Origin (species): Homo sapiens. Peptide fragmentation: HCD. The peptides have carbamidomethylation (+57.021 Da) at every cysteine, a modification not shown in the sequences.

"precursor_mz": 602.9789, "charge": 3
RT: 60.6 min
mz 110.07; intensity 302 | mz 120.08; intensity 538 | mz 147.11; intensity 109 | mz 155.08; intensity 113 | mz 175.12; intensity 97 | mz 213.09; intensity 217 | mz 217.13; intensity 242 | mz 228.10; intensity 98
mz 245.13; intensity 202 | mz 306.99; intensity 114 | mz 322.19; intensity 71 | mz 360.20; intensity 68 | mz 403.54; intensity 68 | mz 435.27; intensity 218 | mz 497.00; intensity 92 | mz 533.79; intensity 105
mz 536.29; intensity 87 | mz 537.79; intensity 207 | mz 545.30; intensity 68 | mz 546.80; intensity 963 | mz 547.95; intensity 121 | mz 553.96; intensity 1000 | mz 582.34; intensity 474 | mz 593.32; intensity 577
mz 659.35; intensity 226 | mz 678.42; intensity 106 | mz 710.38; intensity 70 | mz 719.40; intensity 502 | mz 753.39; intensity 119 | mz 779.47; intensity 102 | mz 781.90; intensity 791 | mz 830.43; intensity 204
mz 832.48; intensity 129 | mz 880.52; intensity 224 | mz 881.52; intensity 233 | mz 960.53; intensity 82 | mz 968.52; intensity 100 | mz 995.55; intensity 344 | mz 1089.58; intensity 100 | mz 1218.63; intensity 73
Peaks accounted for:
y(1) +R 175.12
y(2) +F 322.19
y(3) +I 435.27
y(4) +F 582.34
y(5) +H 719.40
y(5)++ 360.20
y(6) +L 832.48
y(7) +Q 960.53
y(8) +E 1089.58
y(8)++ 545.30
y(9) +E 1218.63
y(10)++ +V 659.35
y(12)++ +ST 753.39
y(13)++ +G 781.90
y(14)++ +P 830.43
y(14)+++ 553.96
b(2) +FP 245.13
y(8)-H2O++ 536.29
a(2) 217.13
PG internal 155.08
immonium H 110.07
immonium F 120.08
Leading candidate: FPGSTVEEQLHFIFR (high, 99%)
PTMs: none
Error: +2.7 ppm
Bonds covered: 13 of 14
Source protein: Cyclin-dependent kinase 16 (CDK16, Q00536)
Position in protein: 362-376
Species: Homo sapiens
Measured neutral mass: 1805.915 Da